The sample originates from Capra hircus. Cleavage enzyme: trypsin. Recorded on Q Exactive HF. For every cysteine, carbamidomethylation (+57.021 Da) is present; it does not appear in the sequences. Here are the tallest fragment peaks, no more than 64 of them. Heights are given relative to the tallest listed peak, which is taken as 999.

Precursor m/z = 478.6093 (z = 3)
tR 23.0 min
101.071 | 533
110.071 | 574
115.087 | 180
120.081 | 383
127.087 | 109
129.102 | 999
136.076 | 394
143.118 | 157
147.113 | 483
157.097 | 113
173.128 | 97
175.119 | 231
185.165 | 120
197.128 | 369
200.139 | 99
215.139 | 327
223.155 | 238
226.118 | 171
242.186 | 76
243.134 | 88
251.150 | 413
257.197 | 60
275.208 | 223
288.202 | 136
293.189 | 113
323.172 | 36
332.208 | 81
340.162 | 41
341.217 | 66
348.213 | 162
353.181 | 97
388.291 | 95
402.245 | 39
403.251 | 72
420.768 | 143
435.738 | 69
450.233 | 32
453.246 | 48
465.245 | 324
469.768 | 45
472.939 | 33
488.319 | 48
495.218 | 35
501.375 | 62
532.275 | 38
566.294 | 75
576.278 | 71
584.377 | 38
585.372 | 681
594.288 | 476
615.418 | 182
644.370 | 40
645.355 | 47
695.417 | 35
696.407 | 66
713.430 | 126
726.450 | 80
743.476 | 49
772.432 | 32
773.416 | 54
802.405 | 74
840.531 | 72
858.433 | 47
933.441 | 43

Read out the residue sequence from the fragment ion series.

The neutral mass is 1432.806 Da for the 3+ precursor at m/z 478.6093.

y ladder, read from the C-terminal end, beginning with water plus a proton (19.018):
y1 147.113: +128.095 = K
y2 275.208: +128.095 = K
y3 388.291: +113.083 = L/I
y4 501.375: +113.084 = L/I
y5 615.418: +114.043 = N
y6 743.476: +128.058 = Q
y7 840.531: +97.055 = P
MH+ minus the last y ion: 593.28 = an unread stretch

Reading the b ions from the N-terminus, with a proton (1.007) as the start:
b2 251.150: +250.143 = tentatively H + L/I, order unknown
b4 465.245: +214.095 = tentatively D + V, order unknown
b5 594.288: +129.043 = E
b(n) 933.441: +339.153 = an unread stretch

So far the sequence reads {250.143}{214.095}EPQNLLKK, with masses in place of the unread parts. Any L could be I.

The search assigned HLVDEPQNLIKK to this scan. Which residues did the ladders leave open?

HL weighs 250.143, for the gap of 250.143.
VD weighs 214.095, for the gap of 214.095.
Peptide mass: 1432.804 Da (calculated).

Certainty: 99%
Fragment ions: imm(Q) at 101.071, imm(H) at 110.071, y_1-H2O at 129.102, y_1 at 147.113, a_2 at 223.155, b_2 at 251.150, y_2-H2O at 257.197, y_2 at 275.208, b_3-H2O at 332.208, int PQN at 340.162, int NLI at 341.217, y_3 at 388.291, y_7²⁺ at 420.768, int PQNL at 453.246, b_4 at 465.245, y_4 at 501.375, a_5 at 566.294, b_5-H2O at 576.278, b_5 at 594.288, y_5 at 615.418, y_6-NH3 at 726.450, y_6 at 743.476, y_7 at 840.531, b_8 at 933.441